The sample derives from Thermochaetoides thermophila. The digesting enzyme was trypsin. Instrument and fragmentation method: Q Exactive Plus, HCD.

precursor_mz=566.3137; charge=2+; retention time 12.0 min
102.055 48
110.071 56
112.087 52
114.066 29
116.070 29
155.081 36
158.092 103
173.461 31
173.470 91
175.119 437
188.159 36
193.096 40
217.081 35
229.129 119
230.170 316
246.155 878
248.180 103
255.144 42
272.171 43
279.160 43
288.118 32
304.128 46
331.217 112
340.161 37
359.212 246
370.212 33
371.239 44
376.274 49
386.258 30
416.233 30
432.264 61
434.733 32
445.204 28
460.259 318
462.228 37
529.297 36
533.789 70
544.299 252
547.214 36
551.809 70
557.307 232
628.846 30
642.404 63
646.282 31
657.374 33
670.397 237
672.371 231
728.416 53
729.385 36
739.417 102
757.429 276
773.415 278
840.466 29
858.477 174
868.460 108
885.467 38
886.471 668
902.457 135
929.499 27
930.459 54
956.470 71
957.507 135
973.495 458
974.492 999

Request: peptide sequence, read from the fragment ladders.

Precursor (2+) at m/z 566.3137: neutral mass 1130.613 Da.

y series, C-terminal end first, starting from the mass of water plus a proton (19.018):
y1 175.119: +156.101 = R
y2 246.155: +71.036 = A
y4 462.228: +216.073 = a gap consistent with D + T, or E + S
y6 672.371: +210.143 = a gap consistent with L/I + P
y7 773.415: +101.044 = T
From the last y ion to the intact peptide (MH+): 358.21 = E with the terminal +229.16

Take a proton (1.007) as the start and read the b series from the N-terminus:
b1 359.212: +358.205 = E with the terminal +229.16
b2 460.259: +101.047 = T
b3 557.307: +97.048 = P
b4 670.397: +113.090 = L/I
b5 757.429: +87.032 = S
b6 886.471: +129.042 = E
b7 957.507: +71.036 = A
(MH+ - H2O) less the final b ion: 156.10 = R

Peptide matched to the spectrum: [TMT6plex]-ETPLSEAR, computed mass 1130.613 Da. Telling L from I takes more than these masses.

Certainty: confident, 99%
Peak identities: 246.155 y2, 886.471 b6, 175.119 y1, 460.259 b2, 230.170 cleaved tag, 773.415 y7, 757.429 b5, 359.212 b1, 670.397 b4, 557.307 b3, 672.371 y6, 858.477 a6, 957.507 b7, 229.129 y2-NH3, 331.217 a1, 868.460 b6-H2O, 158.092 y1-NH3, 739.417 b5-H2O, 642.404 a4, 432.264 a2, 112.087 immonium R-NH3, 102.055 immonium E, 462.228 y4, 217.081 internal-SE, 288.118 internal-SEA, 445.204 y4-NH3